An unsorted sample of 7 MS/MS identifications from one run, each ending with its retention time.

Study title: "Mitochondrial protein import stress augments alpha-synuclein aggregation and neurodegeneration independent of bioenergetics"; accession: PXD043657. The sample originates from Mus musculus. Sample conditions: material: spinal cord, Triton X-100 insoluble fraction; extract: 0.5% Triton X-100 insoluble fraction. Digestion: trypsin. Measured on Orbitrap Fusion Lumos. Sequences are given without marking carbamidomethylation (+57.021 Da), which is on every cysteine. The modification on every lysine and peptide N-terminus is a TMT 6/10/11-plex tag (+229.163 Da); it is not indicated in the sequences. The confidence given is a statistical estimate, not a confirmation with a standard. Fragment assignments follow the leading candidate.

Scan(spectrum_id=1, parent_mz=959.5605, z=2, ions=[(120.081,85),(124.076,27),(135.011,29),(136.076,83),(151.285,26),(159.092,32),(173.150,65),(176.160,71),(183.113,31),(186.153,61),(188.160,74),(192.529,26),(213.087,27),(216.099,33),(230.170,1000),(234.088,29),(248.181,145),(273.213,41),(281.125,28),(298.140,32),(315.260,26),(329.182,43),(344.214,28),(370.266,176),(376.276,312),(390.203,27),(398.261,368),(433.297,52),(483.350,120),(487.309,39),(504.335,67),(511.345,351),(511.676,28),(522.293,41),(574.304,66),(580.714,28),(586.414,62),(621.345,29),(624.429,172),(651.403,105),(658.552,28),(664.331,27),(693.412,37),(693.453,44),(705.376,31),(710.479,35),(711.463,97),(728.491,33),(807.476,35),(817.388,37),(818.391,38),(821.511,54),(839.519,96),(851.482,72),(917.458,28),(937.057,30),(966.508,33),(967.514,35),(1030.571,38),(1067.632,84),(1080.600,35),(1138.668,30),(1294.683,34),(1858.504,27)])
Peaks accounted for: 120.08 -> immonium F, 216.10 -> int SQ, 230.17 -> intact tag, 329.18 -> int LSQ, 370.27 -> a2, 376.28 -> y1, 398.26 -> b2, 483.35 -> a3, 487.31 -> y2-NH3, 504.34 -> y2, 511.35 -> b3, 624.43 -> b4, 651.40 -> y3, 693.45 -> b5-H2O, 711.46 -> b5, 821.51 -> b6-H2O, 839.52 -> b6, 851.48 -> y5, 966.51 -> y6, 967.51 -> y6 M+1, 1067.63 -> b8, 1138.67 -> b9, 1294.68 -> y9
Peptide matches:
  PALLSQIDAEFQK (high, 99%)
Eluted at 117.6 min

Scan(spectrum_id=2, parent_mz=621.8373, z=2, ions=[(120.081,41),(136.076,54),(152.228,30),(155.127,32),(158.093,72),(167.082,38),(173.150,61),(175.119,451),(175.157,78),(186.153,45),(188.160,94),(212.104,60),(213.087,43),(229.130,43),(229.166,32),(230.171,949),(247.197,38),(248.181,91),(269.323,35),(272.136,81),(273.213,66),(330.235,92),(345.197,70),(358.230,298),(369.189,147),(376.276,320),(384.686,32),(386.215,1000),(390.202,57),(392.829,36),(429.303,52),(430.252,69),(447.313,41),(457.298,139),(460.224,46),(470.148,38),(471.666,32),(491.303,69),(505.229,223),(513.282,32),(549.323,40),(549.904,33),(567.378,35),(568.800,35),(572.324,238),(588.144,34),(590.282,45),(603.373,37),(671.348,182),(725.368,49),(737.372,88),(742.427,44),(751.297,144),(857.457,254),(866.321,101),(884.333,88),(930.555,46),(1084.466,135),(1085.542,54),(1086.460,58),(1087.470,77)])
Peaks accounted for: 158.09 -> y1-NH3, 175.12 -> y1, 212.10 -> int PN, 213.09 -> int DP, 230.17 -> intact tag, 272.14 -> y2-NH3, 330.24 -> a1, 358.23 -> b1, 369.19 -> y3-NH3, 384.69 -> y7-H2O 2+, 386.22 -> y3, 429.30 -> a2, 457.30 -> b2, 572.32 -> b3, 671.35 -> y6, 742.43 -> b5, 857.46 -> b6
Peptide matches:
  QVN(+0.98)GIDPNR (high, 99%)
Eluted at 38.2 min

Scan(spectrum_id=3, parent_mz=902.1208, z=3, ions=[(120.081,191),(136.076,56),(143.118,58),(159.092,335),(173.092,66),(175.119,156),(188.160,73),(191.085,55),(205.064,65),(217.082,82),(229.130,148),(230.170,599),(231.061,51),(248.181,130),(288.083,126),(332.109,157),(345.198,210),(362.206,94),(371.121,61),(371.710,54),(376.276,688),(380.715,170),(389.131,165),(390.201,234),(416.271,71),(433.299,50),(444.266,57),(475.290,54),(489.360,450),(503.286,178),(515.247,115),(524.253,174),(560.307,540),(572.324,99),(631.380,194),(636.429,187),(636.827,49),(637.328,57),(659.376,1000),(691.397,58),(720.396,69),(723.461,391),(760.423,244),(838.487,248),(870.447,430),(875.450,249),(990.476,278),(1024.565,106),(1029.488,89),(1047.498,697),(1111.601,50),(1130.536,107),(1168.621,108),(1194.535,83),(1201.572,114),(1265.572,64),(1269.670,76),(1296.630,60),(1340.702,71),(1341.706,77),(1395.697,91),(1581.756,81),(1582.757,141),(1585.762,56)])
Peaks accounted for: 120.08 -> immonium F, 159.09 -> immonium W, 173.09 -> int AT, 205.06 -> int GM(+15.99), 217.08 -> int TD, 230.17 -> intact tag, 231.06 -> int DD, 288.08 -> int DDG, 332.11 -> int TDD, 362.21 -> a1, 376.28 -> y1, 389.13 -> int TDDG, 390.20 -> b1, 475.29 -> a2, 489.36 -> y2, 503.29 -> b2, 560.31 -> b3, 631.38 -> a4, 636.43 -> y3, 659.38 -> b4, 720.40 -> y11 2+, 723.46 -> y4, 760.42 -> b5, 838.49 -> y5, 875.45 -> b6, 990.48 -> b7, 1024.57 -> y6, 1029.49 -> b8-H2O, 1047.50 -> b8, 1111.60 -> y7, 1130.54 -> b9-CH4SO, 1168.62 -> y8, 1194.54 -> b9, 1201.57 -> b10-CH4SO, 1265.57 -> b10, 1269.67 -> y9, 1340.70 -> y10, 1341.71 -> y10 M+1
Peptide matches:
  CLGVTDDGM(+15.99)AVATGSWDSFLK (high, 99%)
Eluted at 116.3 min

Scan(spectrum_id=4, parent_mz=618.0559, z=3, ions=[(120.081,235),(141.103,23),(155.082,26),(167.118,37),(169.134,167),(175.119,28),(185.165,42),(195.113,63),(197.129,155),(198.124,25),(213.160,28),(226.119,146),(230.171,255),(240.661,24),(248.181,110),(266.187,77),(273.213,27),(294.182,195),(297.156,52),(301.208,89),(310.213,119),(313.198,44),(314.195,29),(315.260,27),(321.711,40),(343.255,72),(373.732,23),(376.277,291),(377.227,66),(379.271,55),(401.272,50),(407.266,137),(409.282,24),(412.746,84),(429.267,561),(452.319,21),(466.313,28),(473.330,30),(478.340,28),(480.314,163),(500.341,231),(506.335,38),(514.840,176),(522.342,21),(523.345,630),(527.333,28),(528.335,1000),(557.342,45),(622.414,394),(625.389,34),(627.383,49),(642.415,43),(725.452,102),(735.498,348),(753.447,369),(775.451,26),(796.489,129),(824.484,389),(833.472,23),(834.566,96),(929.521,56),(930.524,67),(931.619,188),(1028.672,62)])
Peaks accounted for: 120.08 -> immonium F, 167.12 -> int PP-CO, 169.13 -> int VP-CO, 185.17 -> int VL-CO, 195.11 -> int PP, 197.13 -> int VP, 198.12 -> int PQ-CO, 213.16 -> int VL, 226.12 -> int PQ, 230.17 -> intact tag, 273.21 -> a1, 294.18 -> int PPV, 297.16 -> int PQA, 301.21 -> b1, 310.21 -> int PVL, 376.28 -> y1, 401.27 -> a2, 407.27 -> int PPVL, 409.28 -> int PVLV, 429.27 -> b2, 466.31 -> y6 2+, 500.34 -> a3, 506.34 -> int PPVLV, 514.84 -> y7 2+, 523.35 -> y2, 528.34 -> b3, 622.41 -> y3, 625.39 -> b4, 725.45 -> a5, 735.50 -> y4, 753.45 -> b5, 796.49 -> a6, 824.48 -> b6, 834.57 -> y5, 931.62 -> y6, 1028.67 -> y7
Peptide matches:
  AQVPQAPPVLVFK (high, 99%)
Eluted at 104.8 min

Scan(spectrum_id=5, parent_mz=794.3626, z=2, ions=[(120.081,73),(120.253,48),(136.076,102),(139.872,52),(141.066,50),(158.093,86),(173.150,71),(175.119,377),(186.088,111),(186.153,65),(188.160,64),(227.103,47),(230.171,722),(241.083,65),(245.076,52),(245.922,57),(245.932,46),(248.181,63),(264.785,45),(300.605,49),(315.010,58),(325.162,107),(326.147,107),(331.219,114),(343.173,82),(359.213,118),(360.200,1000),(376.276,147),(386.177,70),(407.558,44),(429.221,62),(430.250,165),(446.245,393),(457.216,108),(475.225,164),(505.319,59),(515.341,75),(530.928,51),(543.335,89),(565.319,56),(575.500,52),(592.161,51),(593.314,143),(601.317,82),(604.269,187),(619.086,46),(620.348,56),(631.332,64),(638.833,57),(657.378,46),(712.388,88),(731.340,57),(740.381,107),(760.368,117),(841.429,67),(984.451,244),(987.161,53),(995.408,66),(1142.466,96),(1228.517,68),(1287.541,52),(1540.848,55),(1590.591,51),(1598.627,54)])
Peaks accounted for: 120.08 -> immonium F, 158.09 -> y1-NH3, 175.12 -> y1, 186.09 -> int GQ, 230.17 -> intact tag, 245.08 -> int ED, 331.22 -> b1, 343.17 -> y3-NH3, 360.20 -> y3, 446.25 -> b2, 457.22 -> y4-H2O, 475.23 -> y4, 565.32 -> a3, 593.31 -> b3, 604.27 -> y5, 712.39 -> a4, 740.38 -> b4, 984.45 -> b6, 995.41 -> y8, 1142.47 -> y9, 1228.52 -> b8
Peptide matches:
  TDFFEDEN(+0.98)GQR (high, 99%)
Eluted at 77.9 min

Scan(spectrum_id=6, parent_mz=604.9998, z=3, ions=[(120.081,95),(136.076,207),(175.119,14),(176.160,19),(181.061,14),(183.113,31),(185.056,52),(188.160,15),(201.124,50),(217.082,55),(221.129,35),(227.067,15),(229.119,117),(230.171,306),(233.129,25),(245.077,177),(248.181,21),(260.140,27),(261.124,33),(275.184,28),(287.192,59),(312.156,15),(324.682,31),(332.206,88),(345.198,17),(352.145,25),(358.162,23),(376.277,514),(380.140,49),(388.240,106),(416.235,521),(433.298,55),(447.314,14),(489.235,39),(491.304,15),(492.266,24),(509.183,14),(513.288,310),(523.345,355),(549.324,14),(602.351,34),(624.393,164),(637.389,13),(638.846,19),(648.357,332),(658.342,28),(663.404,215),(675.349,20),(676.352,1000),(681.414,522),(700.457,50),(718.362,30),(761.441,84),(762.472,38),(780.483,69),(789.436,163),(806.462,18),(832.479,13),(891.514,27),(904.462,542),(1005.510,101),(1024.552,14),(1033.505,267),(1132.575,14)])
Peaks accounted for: 120.08 -> immonium F, 136.08 -> immonium Y, 201.12 -> int ID-CO, 217.08 -> int DE-CO, 227.07 -> int DE-H2O, 229.12 -> int ID, 230.17 -> intact tag, 233.13 -> int PY-CO, 245.08 -> int DE, 261.12 -> int PY, 287.19 -> b1, 332.21 -> y4-H2O 2+, 358.16 -> int IDE, 376.28 -> y1, 388.24 -> a2, 416.24 -> b2, 489.24 -> int PYID, 513.29 -> b3, 523.35 -> y2, 624.39 -> y3, 648.36 -> a4, 658.34 -> b4-H2O, 663.40 -> y4-H2O, 676.35 -> b4, 681.41 -> y4, 761.44 -> a5, 762.47 -> y5-H2O, 780.48 -> y5, 789.44 -> b5, 891.51 -> y6-H2O, 904.46 -> b6, 1005.51 -> a7, 1024.55 -> y7, 1033.51 -> b7, 1132.58 -> b8
Peptide matches:
  GQ(+0.98)PYIDEVGTFK (high, 99%)
Eluted at 97.0 min

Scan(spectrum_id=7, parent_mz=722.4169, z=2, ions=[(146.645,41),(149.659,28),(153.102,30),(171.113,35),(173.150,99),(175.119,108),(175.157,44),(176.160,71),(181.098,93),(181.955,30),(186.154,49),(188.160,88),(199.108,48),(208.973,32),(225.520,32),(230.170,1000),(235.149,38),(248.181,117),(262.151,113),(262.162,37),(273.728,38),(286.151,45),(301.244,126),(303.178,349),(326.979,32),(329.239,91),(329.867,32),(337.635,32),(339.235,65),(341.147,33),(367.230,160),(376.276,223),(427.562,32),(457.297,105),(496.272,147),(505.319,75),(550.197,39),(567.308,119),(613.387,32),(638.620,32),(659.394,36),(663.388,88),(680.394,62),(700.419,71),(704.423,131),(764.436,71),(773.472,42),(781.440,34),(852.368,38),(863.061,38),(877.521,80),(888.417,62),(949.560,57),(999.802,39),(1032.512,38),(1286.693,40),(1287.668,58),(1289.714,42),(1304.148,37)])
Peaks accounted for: 230.17 -> intact tag, 339.24 -> a1, 367.23 -> b1, 376.28 -> y1, 496.27 -> b2, 505.32 -> y2, 567.31 -> b3, 663.39 -> y4, 680.39 -> b4, 764.44 -> y5, 781.44 -> b5, 877.52 -> y6
Peptide matches:
  HEALTGTEK (high, 99%)
Eluted at 34.4 min